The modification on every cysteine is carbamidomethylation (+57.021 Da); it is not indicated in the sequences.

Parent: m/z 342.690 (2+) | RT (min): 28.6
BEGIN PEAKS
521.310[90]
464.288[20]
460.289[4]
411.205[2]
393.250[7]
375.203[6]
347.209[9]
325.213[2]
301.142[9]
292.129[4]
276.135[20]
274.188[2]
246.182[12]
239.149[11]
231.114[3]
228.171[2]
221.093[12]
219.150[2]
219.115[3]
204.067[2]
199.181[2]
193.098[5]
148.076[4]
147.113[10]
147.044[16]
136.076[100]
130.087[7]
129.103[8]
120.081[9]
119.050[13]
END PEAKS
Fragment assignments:
120.081	imm F
129.103	y1-H2O
130.087	y1-NH3
136.076	imm Y
147.113	y1
193.098	a2
219.115	int(AF)
221.093	b2
228.171	y2-H2O
246.182	y2
276.135	int(GAF)
292.129	b3
375.203	int(GAFV)
393.250	y3
464.288	y4
521.310	y5
Putative peptide: YGAFVK (confidence 98%)
Matched intensity: 79%
Bond coverage: 5 of 5
Protein's organism: Homo sapiens
Measured neutral mass: 683.365 Da

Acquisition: Sample organism: Homo sapiens. Digestion enzyme: trypsin. Note that fragmentation was by HCD.